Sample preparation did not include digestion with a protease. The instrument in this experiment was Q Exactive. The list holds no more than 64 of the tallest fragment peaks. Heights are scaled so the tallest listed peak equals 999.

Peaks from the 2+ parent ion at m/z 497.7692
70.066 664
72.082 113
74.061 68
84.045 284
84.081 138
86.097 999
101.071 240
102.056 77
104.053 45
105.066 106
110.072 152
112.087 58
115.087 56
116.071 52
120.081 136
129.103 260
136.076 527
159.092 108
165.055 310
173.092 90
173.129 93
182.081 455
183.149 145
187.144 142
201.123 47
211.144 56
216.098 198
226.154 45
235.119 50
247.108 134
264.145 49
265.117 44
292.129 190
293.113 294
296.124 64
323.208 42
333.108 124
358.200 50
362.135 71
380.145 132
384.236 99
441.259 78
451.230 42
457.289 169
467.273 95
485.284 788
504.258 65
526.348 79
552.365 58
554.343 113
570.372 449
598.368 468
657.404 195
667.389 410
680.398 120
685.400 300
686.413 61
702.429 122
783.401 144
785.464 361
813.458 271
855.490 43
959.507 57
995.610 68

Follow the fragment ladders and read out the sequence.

Given a precursor m/z of 497.7692 and a charge of 2+, the neutral mass equals 993.524 Da.

b fragments, read from the N-terminus, starting with one proton (1.007):
b 384.236: +383.229 = a gap, not read here
b 485.284: +101.048 = T
b 598.368: +113.084 = L/I
b 685.400: +87.032 = S
b 813.458: +128.058 = Q
MH+ minus water minus the last b ion: 163.06 = Y

Together the steps give (383.229 Da)TLSQY, with each open stretch written as its mass. Read L as L or I.

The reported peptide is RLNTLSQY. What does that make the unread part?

Gap 383.229 -> RLN (383.228)
Peptide mass: 993.524 Da (calculated).

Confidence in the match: 98%
Interpreted peaks: 182.08: y1; 384.24: b3; 485.28: b4; 598.37: b5; 685.40: b6; 813.46: b7; 292.13: y2-H2O; 293.11: y2-NH3; 380.15: y3-NH3; 467.27: b4-H2O; 667.39: b6-H2O; 457.29: a4; 570.37: a5; 657.40: a6; 785.46: a7; 173.13: int LS-CO; 201.12: int LS; 216.10: int NT; 74.06: imm(T); 84.05: imm(Q-NH3); 86.10: imm(L/I); 101.07: imm(Q); 112.09: imm(R-NH3); 136.08: imm(Y)